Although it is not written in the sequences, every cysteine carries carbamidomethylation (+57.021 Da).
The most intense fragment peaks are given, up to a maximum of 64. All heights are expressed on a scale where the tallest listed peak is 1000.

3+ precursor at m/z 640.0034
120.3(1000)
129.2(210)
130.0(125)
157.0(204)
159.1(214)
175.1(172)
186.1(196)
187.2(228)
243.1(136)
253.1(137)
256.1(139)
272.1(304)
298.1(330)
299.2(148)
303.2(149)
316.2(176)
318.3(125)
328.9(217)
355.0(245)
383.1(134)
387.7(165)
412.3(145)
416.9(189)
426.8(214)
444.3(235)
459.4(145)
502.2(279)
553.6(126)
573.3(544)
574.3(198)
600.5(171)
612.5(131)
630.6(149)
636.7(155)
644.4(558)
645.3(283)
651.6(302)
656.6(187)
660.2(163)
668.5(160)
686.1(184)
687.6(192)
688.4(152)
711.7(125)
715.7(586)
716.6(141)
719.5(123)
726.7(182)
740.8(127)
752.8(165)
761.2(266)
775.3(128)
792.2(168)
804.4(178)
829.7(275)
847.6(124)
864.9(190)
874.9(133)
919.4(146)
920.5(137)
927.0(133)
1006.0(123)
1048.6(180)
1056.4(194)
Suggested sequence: TTLIGAEAIEGFAAAETPR - high, 99%
PTMs: none
Chemical formula: C84H136N22O29
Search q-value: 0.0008
Measured neutral mass: 1916.988 Da
Labelled peaks: immonium F 120.3 | y7 715.7 | y6 644.4 | y5 573.3 | b3-H2O 298.1 | y2 272.1 | y6 M+1 645.3 | y4 502.2 | y3^2 187.2 | y5 M+1 574.3 | b11 1056.4 | y10 1048.6 | b3 316.2 | y1 175.1 | y9 919.4 | y7 M+1 716.6

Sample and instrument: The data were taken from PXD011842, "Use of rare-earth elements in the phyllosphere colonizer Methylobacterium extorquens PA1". Species of origin: Methylorubrum extorquens PA1. The protease here was trypsin. The fragmentation method was HCD, and the measurements were made on Orbitrap Fusion. The fragment scans are low resolution (about ±0.5 m/z).